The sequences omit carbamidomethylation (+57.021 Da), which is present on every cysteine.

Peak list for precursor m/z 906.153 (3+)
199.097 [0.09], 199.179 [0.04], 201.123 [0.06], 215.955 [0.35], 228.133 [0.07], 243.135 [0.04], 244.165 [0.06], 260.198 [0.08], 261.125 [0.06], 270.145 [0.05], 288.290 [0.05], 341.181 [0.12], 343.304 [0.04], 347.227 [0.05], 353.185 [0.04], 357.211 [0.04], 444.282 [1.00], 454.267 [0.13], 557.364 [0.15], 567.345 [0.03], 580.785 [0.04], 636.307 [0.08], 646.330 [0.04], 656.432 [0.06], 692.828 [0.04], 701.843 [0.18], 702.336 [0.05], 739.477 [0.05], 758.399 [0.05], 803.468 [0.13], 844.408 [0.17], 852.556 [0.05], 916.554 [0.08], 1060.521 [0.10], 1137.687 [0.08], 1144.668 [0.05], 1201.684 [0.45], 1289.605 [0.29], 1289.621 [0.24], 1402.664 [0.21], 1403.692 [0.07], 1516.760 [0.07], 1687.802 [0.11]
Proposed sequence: TPEEIRDAFTELLGDIIM(+15.99)VIPSIK
ID confidence: 99%
Lower-ranked matches: none
Chemical formula: C122H202N28O39S
Theoretical neutral mass: 2715.4405 Da
Explained intensity: 67%
Backbone bonds with an ion: 13 of 23
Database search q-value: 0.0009
Neutral mass: 2715.437 Da
Fragment matches: {"y4": 444.282, "y11": 1201.684, "b11": 1289.605, "b12": 1402.664, "b12++": 701.843, "b15++": 844.408, "y5": 557.364, "y7": 803.468, "b15": 1687.802, "y8": 916.554, "y2": 260.198, "b11-H2O++": 636.307, "y11-CH4SO": 1137.687, "int(SI)": 201.123, "int(IM(+15.99))": 261.125, "y6": 656.432, "y3": 347.227, "b13++": 758.399, "y8-CH4SO": 852.556, "y10": 1144.668, "int(EI)": 243.135, "b12-H2O++": 692.828, "b10++": 580.785}

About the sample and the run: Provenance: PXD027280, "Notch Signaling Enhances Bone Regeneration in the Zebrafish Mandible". Derived from Danio rerio. Sample details: material: regenerating mandible tissue. The protein sample was treated with trypsin for digestion. Instrument: Q Exactive HF. Charge deconvolution was applied to those fragments whose charge was readable.